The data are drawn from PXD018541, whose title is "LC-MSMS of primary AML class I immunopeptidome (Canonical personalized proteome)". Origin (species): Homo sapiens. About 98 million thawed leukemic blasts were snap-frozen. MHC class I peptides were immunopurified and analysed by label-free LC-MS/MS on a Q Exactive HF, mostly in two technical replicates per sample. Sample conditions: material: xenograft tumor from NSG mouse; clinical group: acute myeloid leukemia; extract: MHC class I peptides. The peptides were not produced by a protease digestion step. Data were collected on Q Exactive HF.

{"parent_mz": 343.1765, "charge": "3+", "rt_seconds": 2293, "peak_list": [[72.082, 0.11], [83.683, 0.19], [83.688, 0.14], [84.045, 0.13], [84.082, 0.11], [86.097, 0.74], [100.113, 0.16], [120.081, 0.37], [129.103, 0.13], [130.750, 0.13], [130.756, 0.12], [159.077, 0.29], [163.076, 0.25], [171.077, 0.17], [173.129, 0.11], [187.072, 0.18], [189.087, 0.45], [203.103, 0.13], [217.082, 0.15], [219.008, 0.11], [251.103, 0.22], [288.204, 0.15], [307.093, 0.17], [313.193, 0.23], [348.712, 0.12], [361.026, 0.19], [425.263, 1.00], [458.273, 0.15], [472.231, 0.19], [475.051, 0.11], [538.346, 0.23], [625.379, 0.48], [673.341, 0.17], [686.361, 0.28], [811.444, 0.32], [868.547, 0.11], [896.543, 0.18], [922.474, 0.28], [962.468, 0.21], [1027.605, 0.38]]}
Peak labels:
84.05  E-H2O immonium
86.10  L/I immonium
159.08  internal-AS
187.07  internal-DA
189.09  a2
217.08  b2
288.20  y2
313.19  y5^2
348.71  y6^2
425.26  y3
538.35  y4
625.38  y5
811.44  y7
922.47  y8-H2O
Proposed peptide: SEDASIHRL - 99%
PTMs: none; Formula: C42H70N14O16; Explained intensity: 51%; Bonds covered: 6 of 8; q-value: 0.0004; Protein: Pre-mRNA-splicing factor ATP-dependent RNA helicase PRP16 (DHX38, Q92620); Organism: Homo sapiens; Measured neutral mass: 1026.508 Da